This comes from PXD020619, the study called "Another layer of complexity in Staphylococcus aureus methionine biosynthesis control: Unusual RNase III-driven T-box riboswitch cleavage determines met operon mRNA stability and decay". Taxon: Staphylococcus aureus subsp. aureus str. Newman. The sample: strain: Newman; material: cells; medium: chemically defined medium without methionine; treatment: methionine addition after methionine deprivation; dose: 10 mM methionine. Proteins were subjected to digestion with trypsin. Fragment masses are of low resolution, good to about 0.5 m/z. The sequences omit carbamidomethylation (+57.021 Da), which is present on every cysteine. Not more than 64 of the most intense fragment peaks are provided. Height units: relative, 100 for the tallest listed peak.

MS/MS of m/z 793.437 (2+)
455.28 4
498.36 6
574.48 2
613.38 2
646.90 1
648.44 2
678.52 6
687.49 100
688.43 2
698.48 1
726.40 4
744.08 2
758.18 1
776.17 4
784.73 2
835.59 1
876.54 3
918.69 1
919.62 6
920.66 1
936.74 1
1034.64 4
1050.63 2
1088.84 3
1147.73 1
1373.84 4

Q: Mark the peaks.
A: 498.36 [y5] | 613.38 [y6 +D] | 726.40 [y7 +L] | 919.62 [y9 +GK(+8.01)] | 1034.64 [y10 +D] | 574.48 [y11^2 +I] | 687.49 [y13^2 +PE] | 744.08 [y14^2 +I] | 1088.84 [b10] | 678.52 [y13-H2O^2] | 784.73 [precursor-H2O^2] | 920.66 [y9+i]

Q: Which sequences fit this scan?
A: VIPEIDGK(+8.01)LDGGAQR(+10.01), high, 99%